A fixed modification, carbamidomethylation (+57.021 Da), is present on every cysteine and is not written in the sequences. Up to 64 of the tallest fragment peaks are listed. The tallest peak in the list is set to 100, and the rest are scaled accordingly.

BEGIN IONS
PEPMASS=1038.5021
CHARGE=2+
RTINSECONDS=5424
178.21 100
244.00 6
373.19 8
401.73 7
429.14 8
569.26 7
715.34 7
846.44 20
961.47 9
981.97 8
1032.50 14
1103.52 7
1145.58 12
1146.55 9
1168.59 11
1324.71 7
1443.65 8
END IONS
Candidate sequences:
  [+42.0106]-MDASLEK[+114.0429]IADPTLAEMGK (60%)
Measured neutral mass: 2074.990 Da
Annotated peaks: [(429.14, "b(4)-18"), (846.44, "y(8)"), (961.47, "y(9)"), (1032.50, "y(10)"), (1145.58, "y(11)")]

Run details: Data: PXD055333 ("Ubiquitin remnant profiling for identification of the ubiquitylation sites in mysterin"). The sample comes from Homo sapiens. The sample: strain: HEK293T; material: cells; genotype: mysterin RING finger mutant (H4014N) overexpression; extract: K-ε-GG ubiquitin remnant peptide enrichment. Peptides were generated by digestion with trypsin. Note that the data were acquired on Orbitrap Fusion Lumos with HCD fragmentation.